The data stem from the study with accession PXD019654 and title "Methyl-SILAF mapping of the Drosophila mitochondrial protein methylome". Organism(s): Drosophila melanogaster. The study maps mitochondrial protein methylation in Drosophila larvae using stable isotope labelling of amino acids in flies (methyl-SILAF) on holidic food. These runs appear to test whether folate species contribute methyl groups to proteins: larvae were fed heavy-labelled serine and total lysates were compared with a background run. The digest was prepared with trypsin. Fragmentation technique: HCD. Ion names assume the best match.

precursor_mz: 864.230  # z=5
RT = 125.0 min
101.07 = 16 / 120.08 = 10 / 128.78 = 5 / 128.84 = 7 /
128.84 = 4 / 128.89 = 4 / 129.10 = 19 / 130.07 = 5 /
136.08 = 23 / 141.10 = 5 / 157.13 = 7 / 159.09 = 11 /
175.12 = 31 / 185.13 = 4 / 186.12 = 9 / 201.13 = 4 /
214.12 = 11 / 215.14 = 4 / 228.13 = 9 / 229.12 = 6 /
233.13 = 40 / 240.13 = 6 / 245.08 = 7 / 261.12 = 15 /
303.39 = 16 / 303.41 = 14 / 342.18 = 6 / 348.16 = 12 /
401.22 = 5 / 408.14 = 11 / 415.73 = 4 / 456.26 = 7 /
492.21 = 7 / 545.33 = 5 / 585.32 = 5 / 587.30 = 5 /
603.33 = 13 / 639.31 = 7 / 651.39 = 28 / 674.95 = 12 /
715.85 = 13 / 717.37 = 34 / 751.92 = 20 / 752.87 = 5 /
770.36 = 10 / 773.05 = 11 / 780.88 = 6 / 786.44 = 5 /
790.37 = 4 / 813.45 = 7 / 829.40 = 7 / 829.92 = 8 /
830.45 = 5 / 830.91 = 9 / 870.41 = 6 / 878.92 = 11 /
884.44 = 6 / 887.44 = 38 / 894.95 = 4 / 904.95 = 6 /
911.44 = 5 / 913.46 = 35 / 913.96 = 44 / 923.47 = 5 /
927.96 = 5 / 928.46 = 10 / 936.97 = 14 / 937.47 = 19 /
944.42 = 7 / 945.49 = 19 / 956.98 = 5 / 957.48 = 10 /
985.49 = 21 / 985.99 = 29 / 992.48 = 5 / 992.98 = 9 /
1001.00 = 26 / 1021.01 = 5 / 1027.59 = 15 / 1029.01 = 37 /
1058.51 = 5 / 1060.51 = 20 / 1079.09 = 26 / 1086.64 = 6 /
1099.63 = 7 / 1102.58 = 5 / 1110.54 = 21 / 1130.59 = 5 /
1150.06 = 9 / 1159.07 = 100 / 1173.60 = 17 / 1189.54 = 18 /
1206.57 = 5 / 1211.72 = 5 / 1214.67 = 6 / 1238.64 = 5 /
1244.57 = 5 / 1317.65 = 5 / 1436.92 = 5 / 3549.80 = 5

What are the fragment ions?
175.12 = y1+, 715.85 = y12++, 913.46 = y16++, 956.98 = y17++, 985.49 = y18++, 1029.01 = y19++, 1110.54 = y20++, 1159.07 = y21++, 773.05 = y21+++, 456.26 = b4+, 603.33 = b5+, 717.37 = b6+, 415.73 = b7++, 945.49 = b8+, 1060.51 = b9+, 1189.54 = b10+, 1317.65 = b11+, 780.88 = b13++, 887.44 = b15++, 936.97 = b16++, 1001.00 = b17++, 904.95 = y16-NH3++, 1150.06 = y21-H2O++, 585.32 = b5-H2O+, 928.46 = b8-NH3+, 878.92 = b15-NH3++, 927.96 = b16-H2O++, 992.48 = b17-NH3++, 157.13 = LA-CO internal, 185.13 = LA internal, 186.12 = VN-CO internal, 201.13 = LD-CO internal, 214.12 = VN internal, 228.13 = NL internal, 229.12 = LD internal, 233.13 = PY-CO internal, 245.08 = DE internal, 261.12 = PY internal, 342.18 = NVQ internal, 348.16 = PYS internal, 492.21 = PYSGS internal, 101.07 = Imm-Q, 120.08 = Imm-F, 136.08 = Imm-Y, 159.09 = Imm-W, 913.96 = y16++ iso1, 937.47 = b16++ iso1, 957.48 = y17++ iso1, 985.99 = y18++ iso1, 992.98 = b17-NH3++ iso1

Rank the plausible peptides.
{"GRELFNLDDEKWGVNVQPYSGSPANLAVYTGVC[+57.0215]RPHDR": "99%"}

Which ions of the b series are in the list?
b4, b5, b6, b7, b8, b9, b10, b11, b13, b15, b16 and b17.